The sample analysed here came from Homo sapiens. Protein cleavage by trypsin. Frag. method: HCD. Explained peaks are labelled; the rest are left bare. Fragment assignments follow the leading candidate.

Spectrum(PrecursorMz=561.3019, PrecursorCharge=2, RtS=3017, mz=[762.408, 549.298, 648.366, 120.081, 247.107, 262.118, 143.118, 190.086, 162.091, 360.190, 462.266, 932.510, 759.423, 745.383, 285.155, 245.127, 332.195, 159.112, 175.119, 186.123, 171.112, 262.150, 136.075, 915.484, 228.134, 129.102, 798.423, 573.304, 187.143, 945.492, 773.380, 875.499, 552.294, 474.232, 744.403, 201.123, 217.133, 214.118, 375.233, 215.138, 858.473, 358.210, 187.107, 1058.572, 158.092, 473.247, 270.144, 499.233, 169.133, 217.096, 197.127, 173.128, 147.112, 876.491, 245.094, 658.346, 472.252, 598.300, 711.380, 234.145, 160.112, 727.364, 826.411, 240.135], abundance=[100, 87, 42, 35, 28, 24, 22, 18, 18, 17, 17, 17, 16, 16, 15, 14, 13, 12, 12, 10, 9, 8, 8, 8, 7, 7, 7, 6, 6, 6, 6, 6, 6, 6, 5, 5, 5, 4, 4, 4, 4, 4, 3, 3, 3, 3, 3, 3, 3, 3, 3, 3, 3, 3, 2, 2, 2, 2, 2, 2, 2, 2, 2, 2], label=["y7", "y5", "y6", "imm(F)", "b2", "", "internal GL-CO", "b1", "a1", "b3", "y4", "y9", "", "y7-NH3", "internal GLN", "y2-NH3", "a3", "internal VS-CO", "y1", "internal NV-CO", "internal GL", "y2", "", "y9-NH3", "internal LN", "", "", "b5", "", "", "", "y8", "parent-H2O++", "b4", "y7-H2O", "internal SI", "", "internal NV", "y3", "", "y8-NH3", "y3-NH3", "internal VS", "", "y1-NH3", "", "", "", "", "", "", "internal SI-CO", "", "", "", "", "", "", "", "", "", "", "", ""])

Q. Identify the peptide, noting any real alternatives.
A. (+42.01)-FGLNVSSISR
Posterior probability: 99%

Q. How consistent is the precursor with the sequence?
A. The deviation from the calculated m/z of 561.3011 is +1.4 ppm.

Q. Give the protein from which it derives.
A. SAP domain-containing ribonucleoprotein (SARNP, P82979), residues 157 to 166.

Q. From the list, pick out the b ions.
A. b1, b2, b3, b4 and b5.

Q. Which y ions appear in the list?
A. y1, y2, y3, y4, y5, y6, y7, y8 and y9.